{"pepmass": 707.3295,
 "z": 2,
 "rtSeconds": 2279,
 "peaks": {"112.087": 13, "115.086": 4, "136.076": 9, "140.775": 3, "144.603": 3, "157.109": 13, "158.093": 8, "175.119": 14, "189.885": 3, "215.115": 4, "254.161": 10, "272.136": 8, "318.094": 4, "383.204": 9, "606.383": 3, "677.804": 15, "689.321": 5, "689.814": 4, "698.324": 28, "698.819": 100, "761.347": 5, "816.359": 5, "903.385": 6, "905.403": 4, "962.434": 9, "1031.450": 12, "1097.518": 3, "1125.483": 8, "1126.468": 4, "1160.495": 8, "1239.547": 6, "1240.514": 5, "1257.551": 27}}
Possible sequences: {"RPEQSYGSGYGGR": "secure, 99%"}
Precursor mass error: +0.8 ppm | Bond coverage: 10 of 12 | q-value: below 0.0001 | From protein: Uncharacterized protein At5g39570 (At5g39570, Q9FKA5) | Position in protein: 139-151 | Residues whose order the peaks leave open: G7-S8
Peak identities: 698.82 -> parent-NH3++, 698.32 -> parent-H2O++, 1257.55 -> y12, 175.12 -> y1, 157.11 -> y1-H2O, 112.09 -> immonium R-NH3, 1031.45 -> y10, 254.16 -> b2, 962.43 -> b9, 136.08 -> immonium Y, 383.20 -> b3, 1125.48 -> b10, 272.14 -> y3-NH3, 158.09 -> y1-NH3, 1160.50 -> y11, 1239.55 -> b12, 903.39 -> y9, 816.36 -> y8, 761.35 -> b6, 1240.51 -> y12-NH3, 905.40 -> b8, 215.12 -> y2-NH3

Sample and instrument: Origin (species): Arabidopsis thaliana. Cleavage enzyme: trypsin. The spectra were recorded on Q Exactive Plus.